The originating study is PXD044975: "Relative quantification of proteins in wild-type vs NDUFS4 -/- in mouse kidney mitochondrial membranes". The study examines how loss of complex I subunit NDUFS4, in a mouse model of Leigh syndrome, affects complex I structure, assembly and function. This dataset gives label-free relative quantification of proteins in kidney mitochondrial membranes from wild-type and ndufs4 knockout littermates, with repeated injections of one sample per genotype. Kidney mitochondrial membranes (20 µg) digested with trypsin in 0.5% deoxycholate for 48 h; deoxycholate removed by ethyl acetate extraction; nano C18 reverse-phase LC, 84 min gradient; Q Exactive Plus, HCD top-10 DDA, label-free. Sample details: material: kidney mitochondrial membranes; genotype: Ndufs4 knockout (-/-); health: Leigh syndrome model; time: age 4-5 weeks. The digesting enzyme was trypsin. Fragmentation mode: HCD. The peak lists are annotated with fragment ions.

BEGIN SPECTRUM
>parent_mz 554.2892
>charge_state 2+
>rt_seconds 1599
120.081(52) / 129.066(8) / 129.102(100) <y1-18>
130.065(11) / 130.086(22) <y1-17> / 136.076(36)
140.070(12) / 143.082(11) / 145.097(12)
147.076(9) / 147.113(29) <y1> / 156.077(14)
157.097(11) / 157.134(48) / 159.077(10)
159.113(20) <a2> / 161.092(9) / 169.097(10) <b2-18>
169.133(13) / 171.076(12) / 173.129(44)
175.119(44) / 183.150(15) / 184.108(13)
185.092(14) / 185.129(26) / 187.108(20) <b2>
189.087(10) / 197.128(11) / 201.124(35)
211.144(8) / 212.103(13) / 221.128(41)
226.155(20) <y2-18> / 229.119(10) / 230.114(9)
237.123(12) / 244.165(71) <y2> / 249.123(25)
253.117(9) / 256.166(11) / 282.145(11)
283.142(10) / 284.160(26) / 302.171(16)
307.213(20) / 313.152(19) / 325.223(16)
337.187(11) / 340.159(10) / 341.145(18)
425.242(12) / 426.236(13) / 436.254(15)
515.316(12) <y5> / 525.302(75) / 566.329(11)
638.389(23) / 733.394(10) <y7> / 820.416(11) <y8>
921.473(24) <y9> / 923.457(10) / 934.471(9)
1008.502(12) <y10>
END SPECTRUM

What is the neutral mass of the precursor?
1106.564 Da, where the mass equals 2 times (m/z − 1.00728).

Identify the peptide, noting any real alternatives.
VSTSSMGTLPK
Estimated probability: 99%

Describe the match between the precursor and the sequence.
A theoretical m/z of 554.2894 puts the error at -0.3 ppm.

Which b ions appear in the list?
b2.

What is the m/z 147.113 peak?
For m/z 147.113, the assignment is y1: the last residue (K), charge 1+.

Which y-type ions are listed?
y1, y2, y5, y7, y8, y9 and y10.